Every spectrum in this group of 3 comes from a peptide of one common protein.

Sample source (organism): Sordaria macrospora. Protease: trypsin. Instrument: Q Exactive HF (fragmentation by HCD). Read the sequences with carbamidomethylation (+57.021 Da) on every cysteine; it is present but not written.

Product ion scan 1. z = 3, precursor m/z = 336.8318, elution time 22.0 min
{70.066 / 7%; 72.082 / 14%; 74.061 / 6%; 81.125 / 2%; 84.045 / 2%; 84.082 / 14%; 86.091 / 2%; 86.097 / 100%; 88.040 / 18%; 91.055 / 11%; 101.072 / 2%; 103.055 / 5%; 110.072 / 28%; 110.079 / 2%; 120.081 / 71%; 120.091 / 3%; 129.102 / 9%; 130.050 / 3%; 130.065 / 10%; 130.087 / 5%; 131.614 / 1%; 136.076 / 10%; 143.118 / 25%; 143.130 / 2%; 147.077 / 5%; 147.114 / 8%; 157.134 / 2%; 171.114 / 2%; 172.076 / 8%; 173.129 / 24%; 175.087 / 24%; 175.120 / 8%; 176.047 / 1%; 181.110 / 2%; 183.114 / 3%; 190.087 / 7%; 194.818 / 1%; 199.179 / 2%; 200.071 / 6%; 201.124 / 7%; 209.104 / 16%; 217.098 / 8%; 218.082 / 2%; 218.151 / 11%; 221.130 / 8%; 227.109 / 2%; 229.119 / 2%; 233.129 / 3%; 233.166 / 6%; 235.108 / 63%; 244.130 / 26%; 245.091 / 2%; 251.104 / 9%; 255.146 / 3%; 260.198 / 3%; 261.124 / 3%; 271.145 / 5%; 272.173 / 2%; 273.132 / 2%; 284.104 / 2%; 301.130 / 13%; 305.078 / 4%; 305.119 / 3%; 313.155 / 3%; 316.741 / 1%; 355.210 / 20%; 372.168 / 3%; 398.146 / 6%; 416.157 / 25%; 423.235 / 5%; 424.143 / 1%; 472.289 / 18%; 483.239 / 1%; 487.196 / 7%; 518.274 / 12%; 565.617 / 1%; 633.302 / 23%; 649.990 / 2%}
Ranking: {"DFIDYHAK": 0.95}
Peak assignments: 86.097 -> imm(L/I), 120.081 -> imm(F), 235.108 -> a2, 110.072 -> imm(H), 416.157 -> internal DYH, 633.302 -> y5, 355.210 -> y3, 88.040 -> a1, 209.104 -> internal HA, 84.082 -> imm(K-NH3), 301.130 -> internal YH, 518.274 -> y4, 218.151 -> y2, 136.076 -> imm(Y), 129.102 -> y1-H2O, 147.114 -> y1, 201.124 -> y2-NH3, 487.196 -> internal DYHA, 74.061 -> y1++, 130.087 -> y1-NH3, 372.168 -> internal YHA, 245.091 -> b2-H2O, 229.119 -> internal ID, 181.110 -> internal HA-CO

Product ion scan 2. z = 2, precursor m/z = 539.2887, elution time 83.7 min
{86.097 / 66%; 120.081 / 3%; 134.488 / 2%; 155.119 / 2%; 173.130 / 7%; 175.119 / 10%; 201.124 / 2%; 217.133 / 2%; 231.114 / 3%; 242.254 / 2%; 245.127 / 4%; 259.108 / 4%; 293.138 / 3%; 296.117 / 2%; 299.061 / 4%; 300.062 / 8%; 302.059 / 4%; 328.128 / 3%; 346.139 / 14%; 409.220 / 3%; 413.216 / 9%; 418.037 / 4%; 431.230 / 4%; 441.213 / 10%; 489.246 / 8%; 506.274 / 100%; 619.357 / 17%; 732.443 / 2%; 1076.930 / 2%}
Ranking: {"(pyro)-QFSLLPFSR": 0.99}
Peak assignments: 506.274 -> y4, 86.097 -> imm(L/I), 619.357 -> y5, 346.139 -> b3, 441.213 -> b4-H2O, 175.119 -> y1, 489.246 -> y4-NH3, 173.130 -> internal SL-CO, 245.127 -> y2-NH3, 259.108 -> b2, 409.220 -> y3, 231.114 -> a2, 120.081 -> imm(F), 328.128 -> b3-H2O, 201.124 -> internal SL, 732.443 -> y6

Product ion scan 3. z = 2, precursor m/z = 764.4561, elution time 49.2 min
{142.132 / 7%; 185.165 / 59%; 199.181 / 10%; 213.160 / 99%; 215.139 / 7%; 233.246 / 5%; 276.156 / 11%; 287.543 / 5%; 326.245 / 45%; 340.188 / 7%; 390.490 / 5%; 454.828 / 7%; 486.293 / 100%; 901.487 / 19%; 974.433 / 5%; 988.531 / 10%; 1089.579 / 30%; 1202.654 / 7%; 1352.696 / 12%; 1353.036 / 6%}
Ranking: {"LVLITSGGTTVPLEK": 0.99}
Peak assignments: 486.293 -> y4, 213.160 -> b2, 185.165 -> a2, 326.245 -> b3, 1089.579 -> y11, 276.156 -> y2, 988.531 -> y10, 1202.654 -> y12, 340.188 -> internal PLE, 215.139 -> internal IT

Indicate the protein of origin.
Phosphopantothenate-cysteine ligase (SMACR_05243, A0A8S8ZTD0).

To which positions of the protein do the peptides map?
DFIDYHAK (41-48), LVLITSGGTTVPLEK (53-67), QFSLLPFSR (102-110).

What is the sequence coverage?
Coverage = 32/426 residues = 8%.